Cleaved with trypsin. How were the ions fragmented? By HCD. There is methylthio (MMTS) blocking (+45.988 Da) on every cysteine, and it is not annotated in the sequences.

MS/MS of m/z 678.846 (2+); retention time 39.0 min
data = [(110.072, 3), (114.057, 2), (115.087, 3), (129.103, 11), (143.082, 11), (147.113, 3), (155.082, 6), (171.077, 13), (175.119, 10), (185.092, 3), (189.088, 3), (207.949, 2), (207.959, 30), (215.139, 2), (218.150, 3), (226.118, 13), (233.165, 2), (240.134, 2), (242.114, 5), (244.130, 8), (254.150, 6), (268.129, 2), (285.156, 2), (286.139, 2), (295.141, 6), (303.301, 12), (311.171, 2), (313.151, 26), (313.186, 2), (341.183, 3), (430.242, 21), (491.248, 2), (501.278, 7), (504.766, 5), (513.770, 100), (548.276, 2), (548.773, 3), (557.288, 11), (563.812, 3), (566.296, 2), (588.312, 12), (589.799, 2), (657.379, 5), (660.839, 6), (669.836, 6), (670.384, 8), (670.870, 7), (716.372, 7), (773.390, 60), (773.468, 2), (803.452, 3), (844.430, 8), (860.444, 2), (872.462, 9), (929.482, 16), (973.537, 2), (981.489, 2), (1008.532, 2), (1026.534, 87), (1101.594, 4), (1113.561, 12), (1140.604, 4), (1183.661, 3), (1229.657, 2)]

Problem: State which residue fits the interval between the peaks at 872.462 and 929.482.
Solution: A difference of 57.020 is observed; it matches glycine (G), residue mass 57.021.

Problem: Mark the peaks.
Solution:
* 175.119 = y(1) +R
* 430.242 = y(4) +PGT
* 501.278 = y(5) +A
* 588.312 = y(6) +S
* 716.372 = y(7) +Q
* 773.390 = y(8) +G
* 872.462 = y(9) +V
* 929.482 = y(10) +G
* 1026.534 = y(11) +P
* 513.770 = y(11)^2
* 1113.561 = y(12) +S
* 557.288 = y(12)^2
* 143.082 = b(2) +AA
* 244.130 = b(3) +T
* 1008.532 = y(11)-H2O
* 504.766 = y(11)-H2O^2
* 548.276 = y(12)-H2O^2
* 548.773 = y(12)-NH3^2
* 226.118 = b(3)-H2O
* 313.151 = b(4)-H2O
* 566.296 = b(7)-H2O
* 115.087 = a(2)
* 669.836 = parent-H2O^2
* 155.082 = int. PG
* 171.077 = int. TS-H2O
* 185.092 = int. SP
* 189.088 = int. TS
* 242.114 = int. SPG
* 254.150 = int. PGV
* 268.129 = int. TSP-H2O
* 285.156 = int. VGQ
* 286.139 = int. TSP
* 311.171 = int. PGVG
* 341.183 = int. SPGV

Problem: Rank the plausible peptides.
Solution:
  AATSPGVGQSAPGTR | 0.99

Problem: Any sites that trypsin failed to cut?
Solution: Zero.

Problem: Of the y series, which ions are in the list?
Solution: y1, y4, y5, y6, y7, y8, y9, y10, y11 and y12.

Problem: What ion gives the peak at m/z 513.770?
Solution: m/z 513.770 represents y(11)^2, namely the last 11 residues (PGVGQSAPGTR), charge 2+.